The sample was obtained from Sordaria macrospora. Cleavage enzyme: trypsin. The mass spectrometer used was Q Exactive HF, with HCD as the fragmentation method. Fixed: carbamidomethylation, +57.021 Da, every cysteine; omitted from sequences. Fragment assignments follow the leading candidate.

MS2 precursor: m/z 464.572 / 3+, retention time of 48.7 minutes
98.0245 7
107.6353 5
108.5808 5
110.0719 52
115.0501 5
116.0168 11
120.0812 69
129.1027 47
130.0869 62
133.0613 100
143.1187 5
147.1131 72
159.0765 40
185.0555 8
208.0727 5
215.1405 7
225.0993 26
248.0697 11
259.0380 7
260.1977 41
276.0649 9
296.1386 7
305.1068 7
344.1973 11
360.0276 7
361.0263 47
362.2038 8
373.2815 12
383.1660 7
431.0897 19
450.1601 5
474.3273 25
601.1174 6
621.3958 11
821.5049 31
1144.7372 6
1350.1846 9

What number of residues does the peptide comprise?
Peptide length = 12 residues.

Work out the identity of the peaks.
147.1131: y1 +K | 260.1977: y2 +L | 373.2815: y3 +L | 474.3273: y4 +T | 621.3958: y5 +F | 821.5049: y7 +SL | 276.0649: b2 +DC | 129.1027: y1-H2O | 130.0869: y1-NH3 | 248.0697: a2 | 159.0765: int(AS) | 215.1405: int(TL) | 225.0993: int(SH) | 383.1660: int(ASHS) | 110.0719: H immonium | 120.0812: F immonium

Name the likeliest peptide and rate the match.
1. DCASHSLFTLLK (very strong, 99%)